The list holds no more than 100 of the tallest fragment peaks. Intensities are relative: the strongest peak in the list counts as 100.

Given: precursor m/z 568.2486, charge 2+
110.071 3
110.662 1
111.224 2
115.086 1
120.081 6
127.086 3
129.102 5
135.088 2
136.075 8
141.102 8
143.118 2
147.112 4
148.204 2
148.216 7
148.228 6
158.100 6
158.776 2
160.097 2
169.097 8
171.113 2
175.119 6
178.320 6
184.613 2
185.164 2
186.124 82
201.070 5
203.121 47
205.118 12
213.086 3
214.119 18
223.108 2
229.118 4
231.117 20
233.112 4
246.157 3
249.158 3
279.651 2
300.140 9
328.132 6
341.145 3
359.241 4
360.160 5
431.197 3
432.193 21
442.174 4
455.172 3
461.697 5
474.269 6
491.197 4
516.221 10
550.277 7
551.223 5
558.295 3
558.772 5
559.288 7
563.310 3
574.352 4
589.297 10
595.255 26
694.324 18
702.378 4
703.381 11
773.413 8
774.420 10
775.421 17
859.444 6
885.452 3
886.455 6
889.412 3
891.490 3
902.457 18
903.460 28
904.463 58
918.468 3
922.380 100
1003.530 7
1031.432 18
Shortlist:
#1 NVC[Nethylmaleimide]VYC[Nethylmaleimide]GK, high
Modifications: N-ethylmaleimide on C3 and N-ethylmaleimide on C6 | Chemical formula: C49H74N12O15S2 | Precursor error: -1.0 ppm | Intensity explained: 38% | Bonds covered: 5 of 7
Identified fragments: 129.10 is y1-H2O+ | 136.08 is Y immonium | 147.11 is y1+ | 186.12 is a2+ | 214.12 is b2+ | 432.19 is y3+ | 442.17 is b3+ | 461.70 is y6++ | 491.20 is internal C[Nethylmaleimide]VY | 595.26 is y4+ | 694.32 is y5+ | 922.38 is y6+

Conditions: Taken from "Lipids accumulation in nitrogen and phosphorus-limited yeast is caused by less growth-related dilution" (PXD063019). The study's record names Yarrowia lipolytica and Rhodotorula toruloides. Recorded for this sample: strain: IFO0880; material: cells; method: label-free data-dependent acquisition, Orbitrap Fusion Lumos. The protein sample was treated with trypsin for digestion. MS/MS fragmentation: HCD.